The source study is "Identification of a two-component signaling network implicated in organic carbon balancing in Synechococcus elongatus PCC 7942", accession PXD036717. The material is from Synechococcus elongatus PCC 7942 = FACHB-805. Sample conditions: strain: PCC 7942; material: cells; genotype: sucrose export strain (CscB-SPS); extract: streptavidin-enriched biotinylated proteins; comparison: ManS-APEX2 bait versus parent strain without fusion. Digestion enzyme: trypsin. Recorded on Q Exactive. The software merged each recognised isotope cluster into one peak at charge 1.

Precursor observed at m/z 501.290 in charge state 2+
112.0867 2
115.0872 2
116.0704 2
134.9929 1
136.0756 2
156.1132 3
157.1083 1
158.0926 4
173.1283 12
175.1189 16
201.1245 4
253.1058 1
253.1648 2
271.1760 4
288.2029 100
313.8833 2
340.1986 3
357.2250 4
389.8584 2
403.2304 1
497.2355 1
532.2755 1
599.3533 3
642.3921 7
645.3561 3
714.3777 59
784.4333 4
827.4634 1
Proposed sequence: SLRLEDIR (confident, 99%)
PTMs: none
Elemental formula: C42H76N14O14
Cleavages seen: 6 of 7
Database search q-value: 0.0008
From protein: Ribulose bisphosphate carboxylase large chain (cbbL, Q31NB3)
Location: 129-136
Taxon: Synechococcus elongatus
Annotation:
112.0867 2 Imm-R-NH3
115.0872 2 unknown
116.0704 2 unknown
134.9929 1 unknown
136.0756 2 unknown
156.1132 3 unknown
157.1083 1 y1-H2O
158.0926 4 y1-NH3
173.1283 12 a2
175.1189 16 y1
201.1245 4 b2
253.1058 1 unknown
253.1648 2 unknown
271.1760 4 y2-NH3
288.2029 100 y2
313.8833 2 unknown
340.1986 3 b3-NH3
357.2250 4 b3
389.8584 2 unknown
403.2304 1 y3
497.2355 1 unknown
532.2755 1 y4
599.3533 3 b5
642.3921 7 unknown
645.3561 3 y5
714.3777 59 b6
784.4333 4 y6-NH3
827.4634 1 b7